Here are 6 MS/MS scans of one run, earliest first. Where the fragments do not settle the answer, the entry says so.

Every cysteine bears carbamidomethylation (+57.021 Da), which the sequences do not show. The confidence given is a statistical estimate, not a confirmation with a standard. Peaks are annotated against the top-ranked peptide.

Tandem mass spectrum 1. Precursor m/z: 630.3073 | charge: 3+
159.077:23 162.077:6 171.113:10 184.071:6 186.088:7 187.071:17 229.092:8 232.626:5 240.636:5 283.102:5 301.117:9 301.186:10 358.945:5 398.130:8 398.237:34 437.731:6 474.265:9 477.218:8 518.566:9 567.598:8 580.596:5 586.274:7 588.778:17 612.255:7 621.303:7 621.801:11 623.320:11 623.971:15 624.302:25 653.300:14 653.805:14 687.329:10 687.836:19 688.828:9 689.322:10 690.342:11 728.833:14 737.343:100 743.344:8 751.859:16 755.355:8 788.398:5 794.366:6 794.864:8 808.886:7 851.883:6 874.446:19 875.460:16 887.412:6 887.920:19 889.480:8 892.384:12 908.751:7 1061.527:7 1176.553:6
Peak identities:
y3: 301.186
y4: 398.237
y8: 874.446
y8++: 437.731
y12++: 687.329
y16++: 887.412
b2: 171.113
p-NH3+++: 623.971
p-NH3+++ 13C: 624.302
y12++ 13C: 687.836
y16++ 13C: 887.920
Peptide matches: {"LGTNQENQQPNHQPPGK at M+2": "90%"}
Order not shown by the fragments: T3-Q5, E6-Q9, P10-Q13, P15-K17

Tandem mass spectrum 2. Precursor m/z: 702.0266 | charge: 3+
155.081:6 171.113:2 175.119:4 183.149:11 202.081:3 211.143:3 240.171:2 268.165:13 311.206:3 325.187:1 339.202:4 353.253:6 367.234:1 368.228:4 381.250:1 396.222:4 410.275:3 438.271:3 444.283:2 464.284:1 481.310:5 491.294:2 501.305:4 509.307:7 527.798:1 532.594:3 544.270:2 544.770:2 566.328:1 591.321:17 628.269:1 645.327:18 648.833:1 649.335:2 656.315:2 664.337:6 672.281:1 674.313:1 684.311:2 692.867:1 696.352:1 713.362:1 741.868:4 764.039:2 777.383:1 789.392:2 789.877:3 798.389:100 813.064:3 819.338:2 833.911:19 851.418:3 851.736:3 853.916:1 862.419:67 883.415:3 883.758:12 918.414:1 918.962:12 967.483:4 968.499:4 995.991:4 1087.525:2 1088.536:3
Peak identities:
y1: 175.119
y12++: 591.321
y13++: 648.833
y14++: 713.362
y15++: 741.868
y16++: 798.389
y17++: 833.911
y18++: 862.419
y19++: 918.962
y20++: 967.483
y20+++: 645.327
y21++: 995.991
y21+++: 664.337
b2: 171.113
b3: 268.165
b4: 381.250
b5: 438.271
b6: 509.307
y16-H2O++: 789.392
y16-NH3++: 789.877
b6-H2O: 491.294
a3: 240.171
a4: 353.253
a5: 410.275
a6: 481.310
p-NH3+++: 696.352
GP internal: 155.081
PL-CO internal: 183.149
PL internal: 211.143
GPLG internal: 325.187
PLGA internal: 339.202
P(+15.99)GEDGR internal: 628.269
Peptide matches: {"LGPLGAP(+15.99)GEDGRP(+15.99)GPP(+15.99)GSVGIR": "65%"}

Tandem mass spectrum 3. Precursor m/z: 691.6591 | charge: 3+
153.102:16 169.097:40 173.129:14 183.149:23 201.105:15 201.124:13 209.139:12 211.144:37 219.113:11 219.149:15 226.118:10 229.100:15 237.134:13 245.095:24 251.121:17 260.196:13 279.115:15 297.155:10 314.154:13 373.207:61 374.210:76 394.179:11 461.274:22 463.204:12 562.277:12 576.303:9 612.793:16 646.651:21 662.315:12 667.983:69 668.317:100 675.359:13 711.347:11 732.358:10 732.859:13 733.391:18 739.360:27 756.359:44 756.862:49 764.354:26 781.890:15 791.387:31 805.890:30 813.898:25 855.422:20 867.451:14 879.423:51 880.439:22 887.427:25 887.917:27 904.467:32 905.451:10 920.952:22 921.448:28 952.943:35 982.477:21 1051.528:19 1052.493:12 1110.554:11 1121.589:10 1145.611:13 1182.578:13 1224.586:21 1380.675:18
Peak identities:
y2: 260.196
y4: 461.274
y5: 576.303
y6: 739.360
y7: 867.451
y8: 982.477
y9: 1110.554
y10: 1224.586
y10++: 612.793
y12: 1380.675
y13++: 756.359
y14++: 805.890
y15++: 879.423
y16++: 952.943
y17+++: 667.983
b2: 169.097
b4: 463.204
b5: 562.277
y16-CH4SO++: 920.952
M(+15.99)FV internal: 394.179
y17+++ 13C: 668.317
y13++ 13C: 756.862
y16-CH4SO++ 13C: 921.448
Peptide matches: {"APM(+15.99)FVMGVNQDKYDNSLK": "98%"}
Precursor error: -7.3 ppm
Termini: one end was not made by the enzyme
Order not shown by the fragments: G7-V8, N15-S16, L17-K18

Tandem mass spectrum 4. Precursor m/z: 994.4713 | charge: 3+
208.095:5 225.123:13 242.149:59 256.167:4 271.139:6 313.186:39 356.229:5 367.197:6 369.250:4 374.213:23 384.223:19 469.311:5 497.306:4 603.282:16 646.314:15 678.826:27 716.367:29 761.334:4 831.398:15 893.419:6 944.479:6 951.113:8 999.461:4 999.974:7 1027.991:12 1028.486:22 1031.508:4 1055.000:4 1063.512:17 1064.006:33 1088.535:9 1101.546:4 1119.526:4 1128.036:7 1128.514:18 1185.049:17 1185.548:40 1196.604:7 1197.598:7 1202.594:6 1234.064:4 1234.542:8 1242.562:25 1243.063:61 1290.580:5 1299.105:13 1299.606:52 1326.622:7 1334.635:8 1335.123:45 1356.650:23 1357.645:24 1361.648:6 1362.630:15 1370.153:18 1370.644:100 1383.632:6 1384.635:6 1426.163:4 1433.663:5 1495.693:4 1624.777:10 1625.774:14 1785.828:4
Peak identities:
y4: 374.213
y7: 603.282
y8: 716.367
y9: 831.398
y10: 944.479
y11: 1031.508
y12: 1088.535
y15: 1357.645
y19: 1785.828
y19++: 893.419
y21++: 999.974
y22++: 1028.486
y23++: 1064.006
y24++: 1128.514
y25++: 1185.548
y26++: 1243.063
y27++: 1299.606
y28++: 1335.123
y29++: 1370.644
b2: 242.149
b3: 313.186
b4: 384.223
b5: 497.306
b12: 1196.604
b16: 1624.777
y14-H2O: 1242.562
y23-H2O++: 1055.000
y24-H2O++: 1119.526
y26-H2O++: 1234.064
y26-NH3++: 1234.542
y27-H2O++: 1290.580
y28-NH3++: 1326.622
y29-H2O++: 1361.648
y30-NH3++: 1426.163
b2-NH3: 225.123
b4-NH3: 367.197
a4: 356.229
a5: 469.311
AAL internal: 256.167
QAA internal: 271.139
b12 13C: 1197.598
b16 13C: 1625.774
Peptide matches: {"LQAALDNEAGGRPAMEPGN(+0.98)GSLDLGGDAAGR": "55%", "LQAALDN(+0.98)EAGGRPAMEPGNGSLDLGGDAAGR": "20%", "LQAALDNEAGGRPAMEPGNGSLDLGGDAAGR at M+1": "5%"}

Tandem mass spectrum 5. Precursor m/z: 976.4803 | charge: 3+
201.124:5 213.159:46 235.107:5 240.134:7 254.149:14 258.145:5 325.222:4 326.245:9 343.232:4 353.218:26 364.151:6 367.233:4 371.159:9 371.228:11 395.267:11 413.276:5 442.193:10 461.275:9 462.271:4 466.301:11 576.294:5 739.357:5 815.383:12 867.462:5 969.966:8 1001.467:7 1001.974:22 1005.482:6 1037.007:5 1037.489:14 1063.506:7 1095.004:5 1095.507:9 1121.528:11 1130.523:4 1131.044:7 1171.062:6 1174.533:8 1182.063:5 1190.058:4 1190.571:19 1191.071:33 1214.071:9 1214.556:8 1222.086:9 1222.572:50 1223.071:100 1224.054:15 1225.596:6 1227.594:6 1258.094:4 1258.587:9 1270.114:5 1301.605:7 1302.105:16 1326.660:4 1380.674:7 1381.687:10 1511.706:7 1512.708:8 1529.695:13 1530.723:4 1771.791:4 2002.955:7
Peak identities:
y4: 461.275
y5: 576.294
y6: 739.357
y7: 867.462
y10: 1225.596
y12: 1381.687
y13: 1512.708
y17: 2002.955
y17++: 1001.974
y18++: 1037.489
y19++: 1095.004
y20++: 1130.523
y22++: 1222.572
y23++: 1258.094
y24++: 1301.605
b2: 213.159
b3: 326.245
b4: 413.276
y17-CH4SO++: 969.966
y20-H2O++: 1121.528
y22-CH4SO++: 1190.571
y22-NH3++: 1214.071
b4-H2O: 395.267
b5-H2O: 466.301
PSAD internal: 371.159
PSADA internal: 442.193
y19++ 13C: 1095.507
y22-CH4SO++ 13C: 1191.071
y22++ 13C: 1223.071
y23++ 13C: 1258.587
y24++ 13C: 1302.105
Peptide matches: {"VIISAPSADAPM(+15.99)FVMGVN(+0.98)QDKYDNSLK": "65%", "VIISAPSADAPM(+15.99)FVMGVNQ(+0.98)DKYDNSLK": "25%"}
Too few site-determining ions to place the modification firmly.

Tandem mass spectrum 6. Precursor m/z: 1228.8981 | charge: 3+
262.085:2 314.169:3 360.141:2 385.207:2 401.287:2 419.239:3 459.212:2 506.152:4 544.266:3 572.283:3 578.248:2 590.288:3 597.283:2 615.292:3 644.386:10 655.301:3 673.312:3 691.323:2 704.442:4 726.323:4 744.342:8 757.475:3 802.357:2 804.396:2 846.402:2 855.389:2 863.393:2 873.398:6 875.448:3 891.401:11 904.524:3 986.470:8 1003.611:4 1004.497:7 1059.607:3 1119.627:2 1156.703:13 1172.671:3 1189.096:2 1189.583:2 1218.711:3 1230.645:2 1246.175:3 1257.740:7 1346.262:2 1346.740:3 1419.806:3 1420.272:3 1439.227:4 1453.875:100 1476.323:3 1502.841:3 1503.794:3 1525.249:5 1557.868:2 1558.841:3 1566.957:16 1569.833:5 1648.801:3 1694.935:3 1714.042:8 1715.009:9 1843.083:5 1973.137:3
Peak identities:
y3: 419.239
y5: 644.386
y6: 757.475
y7: 904.524
y8: 1003.611
y13: 1502.841
b2: 262.085
b4: 506.152
Peptide matches: {"CTEDMTAEELQQFFCQYGEVVDVFIPKPFR at M+1": "85%"}
Order not shown by the fragments: C1-T2, E3-D4, M5-Y17, G18-D22, P26-K27, P28-R30

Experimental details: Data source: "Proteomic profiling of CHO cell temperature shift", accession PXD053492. This sample is of Cricetulus griseus origin. The sample: strain: CHO-K1 (monoclonal antibody producing); material: cells; medium: SFM-II; treatment: temperature shift to 31 °C. The protein sample was treated with trypsin for digestion. Acquisition: HCD on Orbitrap Eclipse.